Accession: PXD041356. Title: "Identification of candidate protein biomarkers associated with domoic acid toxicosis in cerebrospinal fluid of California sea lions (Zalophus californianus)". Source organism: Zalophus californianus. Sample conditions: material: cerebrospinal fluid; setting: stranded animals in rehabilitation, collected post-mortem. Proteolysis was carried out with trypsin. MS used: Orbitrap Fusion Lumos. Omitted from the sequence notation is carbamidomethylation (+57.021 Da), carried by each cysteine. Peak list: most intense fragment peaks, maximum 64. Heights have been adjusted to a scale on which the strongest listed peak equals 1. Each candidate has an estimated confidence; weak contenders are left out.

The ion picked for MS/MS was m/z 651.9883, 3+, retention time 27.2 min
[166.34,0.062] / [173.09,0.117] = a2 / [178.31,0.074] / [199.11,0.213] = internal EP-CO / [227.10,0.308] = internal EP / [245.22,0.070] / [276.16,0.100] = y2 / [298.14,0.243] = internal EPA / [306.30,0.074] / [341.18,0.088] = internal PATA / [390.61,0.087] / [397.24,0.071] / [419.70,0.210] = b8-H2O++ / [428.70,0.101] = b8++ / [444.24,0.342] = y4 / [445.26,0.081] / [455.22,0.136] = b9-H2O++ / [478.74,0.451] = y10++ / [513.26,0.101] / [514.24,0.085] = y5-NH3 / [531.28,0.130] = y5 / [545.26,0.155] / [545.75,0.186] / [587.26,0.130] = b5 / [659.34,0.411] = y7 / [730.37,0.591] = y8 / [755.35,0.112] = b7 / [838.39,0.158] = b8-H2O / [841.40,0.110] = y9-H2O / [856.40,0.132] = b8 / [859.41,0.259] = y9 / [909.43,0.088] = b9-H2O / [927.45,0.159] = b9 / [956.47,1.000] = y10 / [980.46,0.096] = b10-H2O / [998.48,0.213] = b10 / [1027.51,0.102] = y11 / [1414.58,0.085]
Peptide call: AEKEEPATAAPEAGASPAEK, near certain
Formula: C82H132N22O33; From protein: Myristoylated alanine-rich C-kinase substrate (MARCKS, A0A6J2DQA4); Location: 85-104; Precursor neutral mass: 1952.943 Da; Peptide ends: one end was not made by the enzyme; Stretches of unproven order: A1-E5, P6-A7, G14-A15, P17-A18, E19-K20